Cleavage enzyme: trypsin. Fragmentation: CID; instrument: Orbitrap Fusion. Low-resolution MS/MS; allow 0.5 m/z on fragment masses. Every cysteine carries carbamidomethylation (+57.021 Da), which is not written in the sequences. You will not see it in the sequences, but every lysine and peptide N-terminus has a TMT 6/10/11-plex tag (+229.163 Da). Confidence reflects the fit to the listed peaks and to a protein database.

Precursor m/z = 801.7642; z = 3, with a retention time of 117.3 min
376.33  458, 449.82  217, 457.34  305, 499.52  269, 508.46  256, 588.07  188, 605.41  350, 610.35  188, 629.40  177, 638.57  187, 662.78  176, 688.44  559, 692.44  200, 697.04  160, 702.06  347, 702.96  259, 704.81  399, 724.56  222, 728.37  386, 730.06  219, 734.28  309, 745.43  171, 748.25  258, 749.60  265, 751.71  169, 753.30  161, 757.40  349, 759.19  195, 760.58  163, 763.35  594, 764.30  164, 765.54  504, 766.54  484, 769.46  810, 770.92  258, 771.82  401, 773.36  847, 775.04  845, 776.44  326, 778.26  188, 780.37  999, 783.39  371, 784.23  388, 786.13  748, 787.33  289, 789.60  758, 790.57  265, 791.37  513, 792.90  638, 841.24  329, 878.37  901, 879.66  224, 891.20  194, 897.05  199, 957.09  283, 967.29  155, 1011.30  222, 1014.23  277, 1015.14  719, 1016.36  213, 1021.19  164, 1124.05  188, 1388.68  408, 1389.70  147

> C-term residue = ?
Lysine (K).

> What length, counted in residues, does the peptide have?
18 residues.

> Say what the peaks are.
  376.33 y1 +K
  605.41 y3 +ND
  791.37 y5 +SV
  878.37 y6 +S
  508.46 y7++ +H
  697.04 y10++ +YTL
  753.30 y11++ +L
  688.44 b5
  588.07 b9++
  638.57 b10++ +T
  1388.68 b11 +L
  763.35 b12++ +H
  957.09 b16++
  783.39 b6-H2O
  629.40 b10-H2O++
  891.20 b15-H2O++
  1389.70 b11 M+1

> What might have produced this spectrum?
CSGPGLPLYTLHSSVNDK
Chance of being right: 0.99